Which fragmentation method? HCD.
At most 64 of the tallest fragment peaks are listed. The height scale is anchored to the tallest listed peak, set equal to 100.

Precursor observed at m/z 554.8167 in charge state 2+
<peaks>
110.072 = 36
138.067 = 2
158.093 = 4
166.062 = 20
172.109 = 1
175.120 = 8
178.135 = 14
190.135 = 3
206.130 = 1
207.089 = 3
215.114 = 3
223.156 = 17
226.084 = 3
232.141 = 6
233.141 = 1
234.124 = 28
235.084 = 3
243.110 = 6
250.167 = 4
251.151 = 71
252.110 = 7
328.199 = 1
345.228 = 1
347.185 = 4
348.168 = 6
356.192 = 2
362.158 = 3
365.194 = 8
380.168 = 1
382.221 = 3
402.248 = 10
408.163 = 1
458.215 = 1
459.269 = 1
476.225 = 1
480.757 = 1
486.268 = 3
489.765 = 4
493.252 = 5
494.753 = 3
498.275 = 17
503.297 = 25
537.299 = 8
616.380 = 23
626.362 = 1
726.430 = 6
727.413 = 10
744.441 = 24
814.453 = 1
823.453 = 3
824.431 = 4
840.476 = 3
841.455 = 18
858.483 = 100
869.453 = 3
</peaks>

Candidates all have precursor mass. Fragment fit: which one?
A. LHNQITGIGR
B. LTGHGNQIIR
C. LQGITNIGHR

A. b and y ion matches: 12 for A, 2 for B and 2 for C.

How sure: confident, 99%
Labelled peaks: immonium H = 110.072, y1-NH3 = 158.093, y1 = 175.120, y2-NH3 = 215.114, a2 = 223.156, y2 = 232.141, b2-H2O = 233.141, int. NQ = 243.110, b2 = 251.151, int. HN = 252.110, y3-NH3 = 328.199, y3 = 345.228, b3-H2O = 347.185, b3-NH3 = 348.168, int. NQI = 356.192, b3 = 365.194, int. HNQ = 380.168, y4 = 402.248, b4-NH3 = 476.225, y5-NH3 = 486.268, y9-NH3²⁺ = 489.765, b4 = 493.252, y9²⁺ = 498.275, y5 = 503.297, y6 = 616.380, y7-H2O = 726.430, y7-NH3 = 727.413, y7 = 744.441, y8-H2O = 840.476, y8-NH3 = 841.455, y8 = 858.483